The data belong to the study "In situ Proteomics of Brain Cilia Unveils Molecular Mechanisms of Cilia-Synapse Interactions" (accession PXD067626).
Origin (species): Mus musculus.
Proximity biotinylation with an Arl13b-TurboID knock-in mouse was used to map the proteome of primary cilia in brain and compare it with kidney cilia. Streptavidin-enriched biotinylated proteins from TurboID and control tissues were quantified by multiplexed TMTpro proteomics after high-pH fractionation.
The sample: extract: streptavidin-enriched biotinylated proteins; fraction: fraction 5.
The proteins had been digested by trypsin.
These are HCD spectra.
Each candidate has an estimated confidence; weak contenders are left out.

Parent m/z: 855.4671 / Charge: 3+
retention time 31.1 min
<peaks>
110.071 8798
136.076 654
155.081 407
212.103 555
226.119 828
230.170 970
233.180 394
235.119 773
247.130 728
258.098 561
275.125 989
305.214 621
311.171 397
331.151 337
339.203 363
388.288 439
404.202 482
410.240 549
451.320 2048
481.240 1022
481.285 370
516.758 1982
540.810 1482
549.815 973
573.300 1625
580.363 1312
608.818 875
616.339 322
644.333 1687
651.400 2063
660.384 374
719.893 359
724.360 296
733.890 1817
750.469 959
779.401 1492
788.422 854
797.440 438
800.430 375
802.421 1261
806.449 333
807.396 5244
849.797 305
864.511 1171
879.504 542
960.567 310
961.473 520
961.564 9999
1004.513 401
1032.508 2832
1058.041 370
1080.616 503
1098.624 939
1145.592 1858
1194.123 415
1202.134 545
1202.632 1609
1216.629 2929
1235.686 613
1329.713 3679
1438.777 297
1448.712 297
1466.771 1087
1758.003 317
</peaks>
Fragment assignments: 961.564 y6, 110.071 imm(H), 807.396 b4, 1329.713 b10, 1216.629 b9, 1032.508 b7, 651.400 y3, 451.320 y1, 1145.592 b8, 733.890 b11^2, 644.333 b3, 779.401 a4, 540.810 y7-H2O^2, 580.363 y2, 802.421 b12^2, 864.511 y5, 1466.771 b11, 275.125 internal HH, 549.815 y7^2, 750.469 y4, 1098.624 y7, 226.119 internal PGA, 235.119 internal HP, 247.130 internal HH-CO, 136.076 imm(Y), 305.214 intact tag, 1235.686 y8, 212.103 internal PN, 410.240 internal PGAIA, 879.504 y14^2, 961.473 b6, 1080.616 y7-H2O, 155.081 internal PG, 1004.513 a7, 311.171 internal PNV, 481.285 y6^2, 339.203 internal PGAI, 616.339 a3, 1758.003 y14, 849.797 prec-NH3^3, 1438.777 a11
Ranked matches: {"[TMTpro]-D[Dehydrated]QNYPGAIAIHHPNVAEK[TMTpro]": "85%"}
Chemical formula: C103[13C]14H180N28[15N]4O32; Monoisotopic mass: 2563.3793 Da; Error: +0.1 ppm; Explained intensity: 81%; Bonds covered: 14 of 17; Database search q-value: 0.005; Neutral mass: 2563.379 Da